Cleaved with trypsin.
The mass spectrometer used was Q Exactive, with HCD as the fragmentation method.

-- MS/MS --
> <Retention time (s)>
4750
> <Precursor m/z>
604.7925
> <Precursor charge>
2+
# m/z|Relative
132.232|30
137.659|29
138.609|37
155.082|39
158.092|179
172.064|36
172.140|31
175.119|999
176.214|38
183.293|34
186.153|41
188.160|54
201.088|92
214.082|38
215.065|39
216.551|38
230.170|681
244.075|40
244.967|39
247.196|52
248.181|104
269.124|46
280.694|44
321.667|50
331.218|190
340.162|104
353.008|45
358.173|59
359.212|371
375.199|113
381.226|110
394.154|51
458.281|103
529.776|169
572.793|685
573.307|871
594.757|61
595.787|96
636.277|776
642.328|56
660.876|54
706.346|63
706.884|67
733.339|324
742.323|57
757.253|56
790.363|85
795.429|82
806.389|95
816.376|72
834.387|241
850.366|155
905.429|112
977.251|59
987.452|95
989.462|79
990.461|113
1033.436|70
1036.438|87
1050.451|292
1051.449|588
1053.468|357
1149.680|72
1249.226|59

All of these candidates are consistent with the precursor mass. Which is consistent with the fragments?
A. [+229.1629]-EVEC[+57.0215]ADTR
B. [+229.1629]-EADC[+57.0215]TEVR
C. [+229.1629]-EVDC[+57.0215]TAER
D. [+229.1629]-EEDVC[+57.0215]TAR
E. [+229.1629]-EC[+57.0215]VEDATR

C
Matched b and y ions by option: 4 for A, 3 for B, 10 for C, 3 for D and 3 for E.

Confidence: near certain
Interpreted peaks:
y1-NH3	158.092
y1	175.119
internal-AE	201.088
cleaved tag	230.170
a1	331.218
y3-NH3	358.173
b1	359.212
y3	375.199
b2	458.281
b3	573.307
p-H2O 2+	595.787
y5	636.277
b4	733.339
a5	806.389
b5-H2O	816.376
b5	834.387
y7	850.366
b6	905.429